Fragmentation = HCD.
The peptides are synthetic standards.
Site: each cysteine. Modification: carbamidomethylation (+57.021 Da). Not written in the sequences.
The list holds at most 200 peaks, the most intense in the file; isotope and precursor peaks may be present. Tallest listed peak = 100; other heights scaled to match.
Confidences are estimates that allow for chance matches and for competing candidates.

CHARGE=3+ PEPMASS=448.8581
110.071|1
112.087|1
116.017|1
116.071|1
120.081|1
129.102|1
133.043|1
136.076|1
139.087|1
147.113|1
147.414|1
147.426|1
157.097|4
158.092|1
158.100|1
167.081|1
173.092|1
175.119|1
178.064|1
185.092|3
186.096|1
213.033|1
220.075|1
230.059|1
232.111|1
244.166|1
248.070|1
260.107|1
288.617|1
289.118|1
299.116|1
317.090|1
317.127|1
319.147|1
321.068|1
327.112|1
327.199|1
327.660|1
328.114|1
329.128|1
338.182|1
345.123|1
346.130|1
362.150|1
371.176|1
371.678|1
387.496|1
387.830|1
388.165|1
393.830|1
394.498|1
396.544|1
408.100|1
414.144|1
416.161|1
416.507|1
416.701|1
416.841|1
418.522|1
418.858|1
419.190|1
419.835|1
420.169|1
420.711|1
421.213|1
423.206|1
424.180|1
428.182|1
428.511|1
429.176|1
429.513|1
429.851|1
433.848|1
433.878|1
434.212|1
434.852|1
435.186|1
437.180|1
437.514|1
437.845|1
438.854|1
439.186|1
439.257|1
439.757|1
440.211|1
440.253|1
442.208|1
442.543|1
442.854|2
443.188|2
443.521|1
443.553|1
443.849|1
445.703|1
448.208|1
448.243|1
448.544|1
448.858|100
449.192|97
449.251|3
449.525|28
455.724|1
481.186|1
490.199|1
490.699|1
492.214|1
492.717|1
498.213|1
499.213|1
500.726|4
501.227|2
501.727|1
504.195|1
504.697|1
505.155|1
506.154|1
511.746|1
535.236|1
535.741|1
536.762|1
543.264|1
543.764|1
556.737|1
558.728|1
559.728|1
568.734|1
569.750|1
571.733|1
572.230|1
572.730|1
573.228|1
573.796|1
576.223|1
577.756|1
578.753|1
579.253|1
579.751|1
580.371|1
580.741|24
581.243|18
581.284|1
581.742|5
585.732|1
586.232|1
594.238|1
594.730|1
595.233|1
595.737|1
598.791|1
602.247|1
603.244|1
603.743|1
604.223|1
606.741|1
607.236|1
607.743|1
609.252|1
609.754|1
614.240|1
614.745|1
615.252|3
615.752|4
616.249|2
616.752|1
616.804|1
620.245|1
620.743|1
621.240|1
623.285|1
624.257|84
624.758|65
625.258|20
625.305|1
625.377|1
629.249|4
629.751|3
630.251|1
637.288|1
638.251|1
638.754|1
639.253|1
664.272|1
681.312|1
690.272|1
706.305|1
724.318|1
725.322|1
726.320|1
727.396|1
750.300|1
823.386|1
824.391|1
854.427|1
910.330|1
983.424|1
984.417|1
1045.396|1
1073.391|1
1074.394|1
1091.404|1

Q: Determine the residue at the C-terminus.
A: Arginine, written R.

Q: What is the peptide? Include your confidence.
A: PSCCVSRCYR
Probability: 0.99

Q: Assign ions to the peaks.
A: 175.119 -> y1, 338.182 -> y2, 498.213 -> y3, 327.660 -> y4^2, 371.176 -> y5^2, 420.711 -> y6^2, 500.726 -> y7^2, 580.741 -> y8^2, 387.496 -> y8^3, 624.257 -> y9^2, 416.507 -> y9^3, 185.092 -> b2, 345.123 -> b3, 505.155 -> b4, 604.223 -> b5, 424.180 -> b7^2, 504.195 -> b8^2, 585.732 -> b9^2, 158.092 -> y1-17, 481.186 -> y3-17, 637.288 -> y4-17, 319.147 -> y4-17^2, 724.318 -> y5-17, 823.386 -> y6-17, 983.424 -> y7-17, 492.214 -> y7-17^2, 571.733 -> y8-18^2, 572.230 -> y8-17^2, 615.252 -> y9-18^2, 167.081 -> b2-18, 327.112 -> b3-18, 157.097 -> a2, 317.127 -> a3, 576.223 -> a5, 442.854 -> parent-18^3, 448.858 -> parent^3, 220.075 -> int SC-28, 230.059 -> int SC-18, 232.111 -> int CV-28, 248.070 -> int SC, 260.107 -> int CV, 321.068 -> int CC, 408.100 -> int SCC, 112.087 -> imm R-17, 133.043 -> imm C(cam), 136.076 -> imm Y, 158.100 -> a2 13C, 186.096 -> b2 13C, 328.114 -> b3-18 13C, 371.678 -> y5^2 13C, 387.830 -> y8^3 13C, 388.165 -> y8^3 13C2, 416.841 -> y9^3 13C, 421.213 -> y6^2 13C, 443.188 -> parent-18^3 13C, 443.521 -> parent-18^3 13C2, 449.192 -> parent^3 13C, 449.525 -> parent^3 13C2, 492.717 -> y7-17^2 13C, 499.213 -> y3 13C, 501.227 -> y7^2 13C, 501.727 -> y7^2 13C2, 504.697 -> b8^2 13C, 506.154 -> b4 13C, 572.730 -> y8-17^2 13C, 573.228 -> y8-17^2 13C2, 581.243 -> y8^2 13C, 581.742 -> y8^2 13C2, 586.232 -> b9^2 13C, 615.752 -> y9-18^2 13C, 616.249 -> y9-18^2 13C2, 616.752 -> y9-18^2 13C3, 624.758 -> y9^2 13C, 625.258 -> y9^2 13C2, 725.322 -> y5-17 13C, 726.320 -> y5-17 13C2, 824.391 -> y6-17 13C